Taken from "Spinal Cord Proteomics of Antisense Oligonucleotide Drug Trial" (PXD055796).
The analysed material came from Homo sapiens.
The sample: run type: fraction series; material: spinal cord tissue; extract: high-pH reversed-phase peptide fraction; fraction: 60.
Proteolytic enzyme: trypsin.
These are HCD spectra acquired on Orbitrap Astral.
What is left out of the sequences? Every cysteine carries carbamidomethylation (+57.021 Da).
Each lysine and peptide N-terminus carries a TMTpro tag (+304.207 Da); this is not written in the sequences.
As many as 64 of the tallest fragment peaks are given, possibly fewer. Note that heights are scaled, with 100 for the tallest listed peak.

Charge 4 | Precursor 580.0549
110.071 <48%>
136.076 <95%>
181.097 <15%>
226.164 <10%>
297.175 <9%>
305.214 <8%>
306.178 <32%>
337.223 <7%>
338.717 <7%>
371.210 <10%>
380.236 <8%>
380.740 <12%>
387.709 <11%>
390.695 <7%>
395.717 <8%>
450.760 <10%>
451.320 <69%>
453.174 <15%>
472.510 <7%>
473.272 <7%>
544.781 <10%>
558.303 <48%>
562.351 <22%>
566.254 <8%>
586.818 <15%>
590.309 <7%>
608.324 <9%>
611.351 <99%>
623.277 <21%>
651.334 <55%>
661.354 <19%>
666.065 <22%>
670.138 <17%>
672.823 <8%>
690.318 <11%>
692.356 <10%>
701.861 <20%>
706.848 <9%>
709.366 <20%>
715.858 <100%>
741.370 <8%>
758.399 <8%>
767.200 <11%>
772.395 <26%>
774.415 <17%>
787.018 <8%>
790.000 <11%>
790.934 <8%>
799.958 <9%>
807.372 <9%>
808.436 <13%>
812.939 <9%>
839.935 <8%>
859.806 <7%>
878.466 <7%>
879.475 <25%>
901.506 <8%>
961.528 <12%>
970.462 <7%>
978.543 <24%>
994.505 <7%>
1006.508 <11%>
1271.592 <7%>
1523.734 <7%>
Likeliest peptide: DSTTVAVHGEEIYCK
Estimated confidence: confident, 99%
Other candidates: none
Formula: C88[13C]14H163N21[15N]4O33S
Precursor error: -0.5 ppm
Explained intensity: 63%
Organism: Homo sapiens
Order not fixed by the main ion series: D1-T3
Assignments: {"y1+ +K": 451.320, "y1++": 226.164, "y2+ +C": 611.351, "y2++": 306.178, "y3+ +Y": 774.415, "y3++": 387.709, "b3+ +DST": 608.324, "b4+ +T": 709.366, "b5+ +V": 808.436, "b6+ +A": 879.475, "b7+ +V": 978.543, "b8++ +H": 558.303, "b9++ +G": 586.818, "b10++ +E": 651.334, "b11++ +E": 715.858, "b12++ +I": 772.395, "b3-H2O+": 590.309, "b11-H2O++": 706.848, "int. HGEE": 453.174, "imm H": 110.071, "imm Y": 136.076, "tag ion": 305.214}